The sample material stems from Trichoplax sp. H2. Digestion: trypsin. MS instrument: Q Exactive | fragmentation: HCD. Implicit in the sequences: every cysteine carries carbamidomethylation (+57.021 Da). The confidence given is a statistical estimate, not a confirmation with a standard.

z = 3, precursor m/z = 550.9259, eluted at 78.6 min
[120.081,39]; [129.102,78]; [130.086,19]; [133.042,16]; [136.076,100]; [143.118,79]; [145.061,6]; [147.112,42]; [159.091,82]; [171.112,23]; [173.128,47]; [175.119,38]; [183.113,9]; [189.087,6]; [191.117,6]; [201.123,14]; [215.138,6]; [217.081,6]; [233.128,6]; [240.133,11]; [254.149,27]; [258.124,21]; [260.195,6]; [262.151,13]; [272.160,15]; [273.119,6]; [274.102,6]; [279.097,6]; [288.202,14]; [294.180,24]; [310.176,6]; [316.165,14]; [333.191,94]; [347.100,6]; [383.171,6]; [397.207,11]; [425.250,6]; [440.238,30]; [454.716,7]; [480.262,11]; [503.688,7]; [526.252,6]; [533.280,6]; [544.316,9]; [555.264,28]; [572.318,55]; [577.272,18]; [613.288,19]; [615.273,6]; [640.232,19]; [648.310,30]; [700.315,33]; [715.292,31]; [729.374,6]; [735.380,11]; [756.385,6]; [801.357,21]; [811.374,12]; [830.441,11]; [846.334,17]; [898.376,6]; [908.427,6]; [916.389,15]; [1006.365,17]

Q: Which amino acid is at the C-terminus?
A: K, lysine.

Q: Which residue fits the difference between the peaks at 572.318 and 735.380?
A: A difference of 163.062 is observed; it matches tyrosine (Y), residue mass 163.063.

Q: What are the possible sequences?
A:
1. KPAAGFYDTSSESYK, 99%

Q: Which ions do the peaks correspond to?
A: imm(Y) at 136.08, y1-H2O at 129.10, b6 at 572.32, y1 at 147.11, imm(F) at 120.08, y6 at 700.32, y7 at 801.36, y1-NH3 at 130.09, y5 at 613.29, y8 at 916.39, b7 at 735.38, y3 at 397.21, PAA internal at 240.13, y8-H2O at 898.38, b5 at 425.25, y2 at 310.18, y4 at 526.25

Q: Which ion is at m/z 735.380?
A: Peak at m/z 735.380, assigned b7: the first 7 residues (KPAAGFY), charge 1+.

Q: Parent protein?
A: Uncharacterized protein (TRIADDRAFT_37778, B3RX31, Trichoplax adhaerens), residues 217 to 231.

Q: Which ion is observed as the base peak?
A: m/z 136.076: imm(Y), the immonium ion of tyrosine.

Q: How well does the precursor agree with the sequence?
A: The deviation from the calculated m/z of 550.9264 is -0.9 ppm.